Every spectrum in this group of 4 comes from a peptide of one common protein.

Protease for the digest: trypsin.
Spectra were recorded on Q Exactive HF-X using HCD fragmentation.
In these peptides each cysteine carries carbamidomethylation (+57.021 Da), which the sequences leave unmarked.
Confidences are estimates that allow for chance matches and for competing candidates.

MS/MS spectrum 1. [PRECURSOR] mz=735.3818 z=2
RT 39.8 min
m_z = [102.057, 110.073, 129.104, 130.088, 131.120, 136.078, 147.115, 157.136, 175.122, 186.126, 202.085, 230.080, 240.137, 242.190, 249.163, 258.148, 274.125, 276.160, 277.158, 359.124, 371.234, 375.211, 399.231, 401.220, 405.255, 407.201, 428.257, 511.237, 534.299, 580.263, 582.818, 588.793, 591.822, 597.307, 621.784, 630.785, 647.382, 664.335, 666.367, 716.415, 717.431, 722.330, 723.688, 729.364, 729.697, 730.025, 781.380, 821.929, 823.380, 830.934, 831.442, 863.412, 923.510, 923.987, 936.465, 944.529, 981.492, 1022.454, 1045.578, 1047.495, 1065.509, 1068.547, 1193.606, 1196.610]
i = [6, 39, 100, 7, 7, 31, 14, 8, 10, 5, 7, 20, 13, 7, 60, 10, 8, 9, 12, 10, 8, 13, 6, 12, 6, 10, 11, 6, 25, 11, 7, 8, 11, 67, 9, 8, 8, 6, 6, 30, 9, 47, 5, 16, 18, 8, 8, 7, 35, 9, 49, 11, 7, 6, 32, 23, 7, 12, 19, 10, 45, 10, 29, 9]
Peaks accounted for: 147.115 y1 +K | 276.160 y2 +E | 407.201 y3 +M | 722.330 y6 +PSM | 823.380 y7 +T | 936.465 y8 +I | 1065.509 y9 +E | 1193.606 y10 +K | 597.307 y10++ | 277.158 b2 +YI | 405.255 b3 +K | 534.299 b4 +E | 647.382 b5 +I | 129.104 y1-H2O | 130.088 y1-NH3 | 258.148 y2-H2O | 1047.495 y9-H2O | 249.163 a2 | 242.190 internal-IK | 371.234 internal-IKE | 399.231 internal-ITPS | 102.057 immonium E | 136.078 immonium Y
Peptide: YIKEITPSMMEK [confident, 99%]

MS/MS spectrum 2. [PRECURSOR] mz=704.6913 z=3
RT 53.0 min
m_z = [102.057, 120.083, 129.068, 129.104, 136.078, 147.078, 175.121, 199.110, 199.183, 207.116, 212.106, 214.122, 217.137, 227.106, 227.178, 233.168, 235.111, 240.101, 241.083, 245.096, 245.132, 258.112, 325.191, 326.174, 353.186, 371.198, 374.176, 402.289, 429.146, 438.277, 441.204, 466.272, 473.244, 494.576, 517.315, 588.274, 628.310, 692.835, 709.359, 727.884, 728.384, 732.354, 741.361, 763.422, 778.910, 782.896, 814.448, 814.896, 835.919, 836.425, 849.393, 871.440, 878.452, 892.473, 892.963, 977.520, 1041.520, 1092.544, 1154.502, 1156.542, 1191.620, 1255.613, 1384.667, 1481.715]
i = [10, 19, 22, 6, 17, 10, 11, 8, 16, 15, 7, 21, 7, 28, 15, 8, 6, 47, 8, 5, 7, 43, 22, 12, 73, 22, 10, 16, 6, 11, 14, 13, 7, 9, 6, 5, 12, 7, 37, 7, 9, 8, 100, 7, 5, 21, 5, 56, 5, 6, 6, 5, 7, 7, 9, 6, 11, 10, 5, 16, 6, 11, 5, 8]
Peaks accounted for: 175.121 y1 +R | 402.289 y3 +KV | 517.315 y4 +D | 763.422 y6 +M[Oxidation]V | 878.452 y7 +D | 1041.520 y8 +Y | 1156.542 y9 +D | 1255.613 y10 +V | 628.310 y10++ | 1384.667 y11 +E | 692.835 y11++ | 1481.715 y12 +P | 741.361 y12++ | 814.896 y13++ +F | 871.440 y14++ +I | 258.112 b2 +EQ | 371.198 b3 +L | 814.448 y7-CH4SO | 977.520 y8-CH4SO | 1092.544 y9-CH4SO | 1191.620 y10-CH4SO | 709.359 y12-CH4SO++ | 732.354 y12-H2O++ | 782.896 y13-CH4SO++ | 240.101 b2-H2O | 241.083 b2-NH3 | 353.186 b3-H2O | 466.272 b4-H2O | 102.057 a1 | 199.110 internal-PE-CO | 199.183 internal-LI-CO | 217.137 internal-FP-CO | 227.106 internal-PE | 227.178 internal-LI | 245.132 internal-FP | 326.174 internal-PEV | 374.176 internal-FPE | 441.204 internal-PEVD | 473.244 internal-FPEV | 120.083 immonium F | 136.078 immonium Y
Peptide: EQLIFPEVDYDM[Oxidation]VDKVR [confident, 99%]

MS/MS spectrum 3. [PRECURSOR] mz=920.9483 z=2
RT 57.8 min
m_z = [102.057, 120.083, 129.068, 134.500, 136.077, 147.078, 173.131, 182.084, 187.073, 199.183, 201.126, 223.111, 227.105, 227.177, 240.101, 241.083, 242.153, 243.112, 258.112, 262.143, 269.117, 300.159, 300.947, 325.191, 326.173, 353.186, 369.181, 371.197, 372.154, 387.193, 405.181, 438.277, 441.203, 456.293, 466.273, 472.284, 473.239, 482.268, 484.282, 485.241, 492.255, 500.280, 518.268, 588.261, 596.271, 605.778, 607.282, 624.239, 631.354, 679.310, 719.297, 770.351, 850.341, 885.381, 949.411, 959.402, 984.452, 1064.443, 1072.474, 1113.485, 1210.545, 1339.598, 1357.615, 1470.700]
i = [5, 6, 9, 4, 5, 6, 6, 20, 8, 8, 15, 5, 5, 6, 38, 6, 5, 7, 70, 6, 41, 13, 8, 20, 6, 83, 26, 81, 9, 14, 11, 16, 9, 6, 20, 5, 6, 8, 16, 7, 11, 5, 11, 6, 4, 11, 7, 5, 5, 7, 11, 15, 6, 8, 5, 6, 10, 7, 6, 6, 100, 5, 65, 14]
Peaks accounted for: 262.143 y2 +DK | 492.255 y4 +MV | 607.282 y5 +D | 770.351 y6 +Y | 885.381 y7 +D | 984.452 y8 +V | 1113.485 y9 +E | 1210.545 y10 +P | 605.778 y10++ | 1357.615 y11 +F | 679.310 y11++ | 1470.700 y12 +I | 258.112 b2 +EQ | 371.197 b3 +L | 484.282 b4 +I | 631.354 b5 +F | 1339.598 y11-H2O | 240.101 b2-H2O | 241.083 b2-NH3 | 353.186 b3-H2O | 466.273 b4-H2O | 102.057 a1 | 199.183 internal-LI-CO | 227.105 internal-PE | 227.177 internal-LI | 242.153 internal-QL | 326.173 internal-PEV | 441.203 internal-PEVD | 719.297 internal-PEVDYD | 120.083 immonium F | 136.077 immonium Y
Peptide: EQLIFPEVDYDMVDK [confident, 99%]

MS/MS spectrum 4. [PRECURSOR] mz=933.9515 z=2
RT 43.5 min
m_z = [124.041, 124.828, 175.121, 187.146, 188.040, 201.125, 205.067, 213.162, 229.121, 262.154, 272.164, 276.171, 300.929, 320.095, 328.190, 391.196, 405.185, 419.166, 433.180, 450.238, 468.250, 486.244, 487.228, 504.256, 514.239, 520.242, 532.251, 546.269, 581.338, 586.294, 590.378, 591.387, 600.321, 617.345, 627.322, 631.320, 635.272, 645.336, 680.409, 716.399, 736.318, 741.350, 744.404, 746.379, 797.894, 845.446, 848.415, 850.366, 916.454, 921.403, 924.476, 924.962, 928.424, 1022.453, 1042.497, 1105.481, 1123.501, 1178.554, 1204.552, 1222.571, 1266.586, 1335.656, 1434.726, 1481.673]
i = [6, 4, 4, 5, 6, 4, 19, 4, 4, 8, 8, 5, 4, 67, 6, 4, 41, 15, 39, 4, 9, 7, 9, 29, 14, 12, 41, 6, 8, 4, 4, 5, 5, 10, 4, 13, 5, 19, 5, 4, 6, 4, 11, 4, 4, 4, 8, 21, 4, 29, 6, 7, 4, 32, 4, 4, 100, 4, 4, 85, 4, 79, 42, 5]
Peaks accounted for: 175.121 y1 +R | 262.154 y2 +S | 391.196 y3 +E | 520.242 y4 +E | 635.272 y5 +D | 736.318 y6 +T | 850.366 y7 +N | 921.403 y8 +A | 1022.453 y9 +T | 1123.501 y10 +T | 1222.571 y11 +V | 1335.656 y12 +I | 1434.726 y13 +V | 205.067 b2 +GM[Oxidation] | 320.095 b3 +D | 433.180 b4 +I | 532.251 b5 +V | 645.336 b6 +I | 744.404 b7 +V | 1105.481 y10-H2O | 1204.552 y11-H2O | 468.250 b5-CH4SO | 514.239 b5-H2O | 581.338 b6-CH4SO | 627.322 b6-H2O | 680.409 b7-CH4SO | 405.185 a4 | 504.256 a5 | 617.345 a6 | 201.125 internal-VT | 213.162 internal-IV | 229.121 internal-DI | 328.190 internal-DIV
Peptide: GM[Oxidation]DIVIVTTANTDEESR [confident, 99%]

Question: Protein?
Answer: Large ribosomal subunit protein uL5 (rplE, A0A2R7ZU81, Carnobacterium divergens).

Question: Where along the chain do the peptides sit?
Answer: YIKEITPSMMEK (8-19), EQLIFPEVDYDMVDK (134-148), EQLIFPEVDYDMVDKVR (134-150), GMDIVIVTTANTDEESR (151-167).

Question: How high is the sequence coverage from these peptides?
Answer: 26% coverage, from 46 of 179 residues.